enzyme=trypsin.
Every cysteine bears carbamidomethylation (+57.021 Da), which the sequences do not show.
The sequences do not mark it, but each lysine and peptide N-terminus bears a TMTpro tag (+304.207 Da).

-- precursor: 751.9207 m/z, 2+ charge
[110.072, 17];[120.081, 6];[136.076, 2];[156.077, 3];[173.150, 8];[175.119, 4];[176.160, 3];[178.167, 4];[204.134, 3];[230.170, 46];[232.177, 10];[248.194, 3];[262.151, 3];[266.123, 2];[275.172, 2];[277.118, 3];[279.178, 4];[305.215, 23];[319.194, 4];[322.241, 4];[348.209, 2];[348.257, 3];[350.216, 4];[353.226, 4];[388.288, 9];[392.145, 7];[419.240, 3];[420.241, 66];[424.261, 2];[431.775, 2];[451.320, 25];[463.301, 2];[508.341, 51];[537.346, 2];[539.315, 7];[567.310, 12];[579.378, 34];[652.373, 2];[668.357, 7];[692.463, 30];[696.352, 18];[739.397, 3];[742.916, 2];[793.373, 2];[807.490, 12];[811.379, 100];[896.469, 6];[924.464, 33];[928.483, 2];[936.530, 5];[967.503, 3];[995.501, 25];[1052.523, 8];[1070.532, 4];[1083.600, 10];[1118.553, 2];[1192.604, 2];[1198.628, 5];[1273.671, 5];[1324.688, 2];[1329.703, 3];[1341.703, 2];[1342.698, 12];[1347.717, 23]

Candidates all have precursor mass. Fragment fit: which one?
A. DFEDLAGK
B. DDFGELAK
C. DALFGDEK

(A)
Tally of matched b and y ions: 14 for A, 4 for B and 4 for C.

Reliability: 0.99
Fragment ions:
120.081 imm. F
277.118 FE internal
305.215 whole tag
392.145 FED internal
420.241 b1
451.320 y1
508.341 y2
539.315 a2
567.310 b2
579.378 y3
668.357 a3
692.463 y4
696.352 b3
742.916 precursor-H2O++
793.373 b4-H2O
807.490 y5
811.379 b4
896.469 a5
924.464 b5
936.530 y6
967.503 a6
995.501 b6
1052.523 b7
1083.600 y7